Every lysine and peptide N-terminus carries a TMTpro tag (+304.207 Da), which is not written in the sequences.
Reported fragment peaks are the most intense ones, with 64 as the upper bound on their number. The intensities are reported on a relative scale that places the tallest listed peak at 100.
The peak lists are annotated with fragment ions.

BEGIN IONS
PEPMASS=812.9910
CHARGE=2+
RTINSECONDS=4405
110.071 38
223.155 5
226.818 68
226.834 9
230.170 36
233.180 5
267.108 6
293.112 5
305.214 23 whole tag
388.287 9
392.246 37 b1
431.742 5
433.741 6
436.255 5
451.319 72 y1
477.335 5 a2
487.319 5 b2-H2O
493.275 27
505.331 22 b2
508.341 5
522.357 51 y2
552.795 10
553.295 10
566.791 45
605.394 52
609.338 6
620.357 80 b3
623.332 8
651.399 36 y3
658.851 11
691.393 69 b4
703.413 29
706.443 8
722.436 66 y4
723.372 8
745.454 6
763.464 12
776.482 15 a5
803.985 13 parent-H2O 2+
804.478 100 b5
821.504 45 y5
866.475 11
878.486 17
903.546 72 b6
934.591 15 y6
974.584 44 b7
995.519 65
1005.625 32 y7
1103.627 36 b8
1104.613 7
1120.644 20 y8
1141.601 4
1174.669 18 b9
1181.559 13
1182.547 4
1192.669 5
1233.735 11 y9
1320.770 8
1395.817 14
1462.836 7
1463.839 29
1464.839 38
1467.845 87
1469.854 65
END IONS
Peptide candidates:
#1 SIDAIVAEAK (firm)
Modifications: only the fixed ones
Theoretical neutral mass: 1623.9693 Da
Mass error: -1.1 ppm
Explained intensity: 52%
Taxon: Bdellovibrio bacteriovorus
Precursor neutral mass: 1623.967 Da

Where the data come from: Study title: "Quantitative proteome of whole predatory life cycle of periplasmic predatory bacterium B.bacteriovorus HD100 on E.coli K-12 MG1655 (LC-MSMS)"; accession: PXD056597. The sample was obtained from Bdellovibrio bacteriovorus HD100. Recorded for this sample: strain: HD100 and K-12 MG1655; material: cell pellet; genotype: wild type; medium: Ca/HEPES buffer. Proteins were cut into peptides with trypsin. The data come from Orbitrap Fusion Lumos.